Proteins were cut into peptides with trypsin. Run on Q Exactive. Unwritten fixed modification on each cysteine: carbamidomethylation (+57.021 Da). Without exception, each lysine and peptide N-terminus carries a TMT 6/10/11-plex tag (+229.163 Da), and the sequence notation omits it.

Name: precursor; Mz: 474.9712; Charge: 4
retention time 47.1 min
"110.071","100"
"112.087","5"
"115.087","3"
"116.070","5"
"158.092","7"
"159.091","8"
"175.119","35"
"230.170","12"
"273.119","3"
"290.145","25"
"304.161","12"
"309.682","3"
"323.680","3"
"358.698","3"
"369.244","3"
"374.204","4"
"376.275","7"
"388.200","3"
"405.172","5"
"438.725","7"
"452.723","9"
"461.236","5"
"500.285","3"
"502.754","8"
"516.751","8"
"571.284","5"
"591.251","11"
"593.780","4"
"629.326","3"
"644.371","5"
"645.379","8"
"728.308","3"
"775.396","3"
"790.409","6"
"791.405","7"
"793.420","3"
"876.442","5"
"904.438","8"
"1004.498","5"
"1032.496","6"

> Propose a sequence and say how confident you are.
RMEEEQHHWDDR
Probability correct: 99%

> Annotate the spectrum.
H immonium 110.07, R-NH3 immonium 112.09, y1-NH3 158.09, W immonium 159.09, y1 175.12, tag ion 230.17, y2-NH3 273.12, y2 290.15, b3++ 323.68, b4++ 388.20, y3 405.17, b5++ 452.72, b2-NH3 500.29, b6++ 516.75, y4 591.25, b3-NH3 629.33, y5 728.31, b4 775.40, a5 876.44, b5 904.44, a6 1004.50, b6 1032.50

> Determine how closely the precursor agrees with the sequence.
The calculated m/z comes out at 474.9707, for an error of +1.1 ppm.